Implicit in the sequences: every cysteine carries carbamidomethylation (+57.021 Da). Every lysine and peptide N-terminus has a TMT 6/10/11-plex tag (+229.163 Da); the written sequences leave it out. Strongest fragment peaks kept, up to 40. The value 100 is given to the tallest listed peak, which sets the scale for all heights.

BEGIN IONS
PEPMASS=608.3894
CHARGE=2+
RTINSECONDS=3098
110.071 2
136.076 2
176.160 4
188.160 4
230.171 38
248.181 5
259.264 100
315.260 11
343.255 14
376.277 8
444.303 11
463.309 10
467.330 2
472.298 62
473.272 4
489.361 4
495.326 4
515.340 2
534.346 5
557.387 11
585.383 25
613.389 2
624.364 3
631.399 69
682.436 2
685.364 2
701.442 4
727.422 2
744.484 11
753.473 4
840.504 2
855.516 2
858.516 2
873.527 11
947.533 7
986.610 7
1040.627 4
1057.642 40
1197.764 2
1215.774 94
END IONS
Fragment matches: 376.277: y1+; 463.309: y2+; 534.346: y3+; 631.399: y4+; 744.484: y5+; 873.527: y6+; 343.255: b1+; 472.298: b2+; 585.383: b3+; 682.436: b4+; 753.473: b5+; 840.504: b6+; 613.389: y4-H2O+; 855.516: y6-H2O+; 315.260: a1+; 444.303: a2+; 557.387: a3+; 1215.774: precursor+; 230.171: tag ion
Candidate: IEIPASK
Conf.: 60%
Not ruled out: LEIPASK, probability 35%
I/L variants: identical fragment masses.
Neutral mass: 1214.764 Da

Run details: Sample from Bacillus subtilis PY79. Proteolysis was carried out with trypsin. The experiment used Orbitrap Fusion as its mass spectrometer.